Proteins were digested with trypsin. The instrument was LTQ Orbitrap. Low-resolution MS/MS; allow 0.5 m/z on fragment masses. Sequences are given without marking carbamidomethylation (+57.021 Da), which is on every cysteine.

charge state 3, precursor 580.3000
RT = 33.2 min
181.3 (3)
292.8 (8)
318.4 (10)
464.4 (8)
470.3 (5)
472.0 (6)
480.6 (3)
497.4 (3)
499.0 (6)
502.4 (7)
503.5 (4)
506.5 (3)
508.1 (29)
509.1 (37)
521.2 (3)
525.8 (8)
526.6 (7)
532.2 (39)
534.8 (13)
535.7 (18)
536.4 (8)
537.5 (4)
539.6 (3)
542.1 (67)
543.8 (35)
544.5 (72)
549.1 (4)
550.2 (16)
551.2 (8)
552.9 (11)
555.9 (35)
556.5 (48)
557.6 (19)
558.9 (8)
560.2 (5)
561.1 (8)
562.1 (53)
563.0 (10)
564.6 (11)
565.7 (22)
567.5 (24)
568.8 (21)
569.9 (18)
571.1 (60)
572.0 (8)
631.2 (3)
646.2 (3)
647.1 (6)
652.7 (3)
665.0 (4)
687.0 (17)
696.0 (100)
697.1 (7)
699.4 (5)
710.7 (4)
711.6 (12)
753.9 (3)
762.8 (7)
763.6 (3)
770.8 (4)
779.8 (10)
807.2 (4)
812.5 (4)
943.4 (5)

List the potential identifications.
DVK(+6.02)PHNVMIDHEHR(+6.02)
Estimated confidence: high

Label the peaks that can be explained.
[(181.3, "y1"), (318.4, "y2"), (464.4, "b8(2+) or y11(3+)"), (509.1, "y12(3+)"), (542.1, "y13(3+)"), (687.0, "y11-H2O(2+)"), (696.0, "y11(2+)"), (699.4, "y5"), (711.6, "b12(2+)"), (762.8, "y12(2+)"), (779.8, "b13(2+)"), (943.4, "y7")]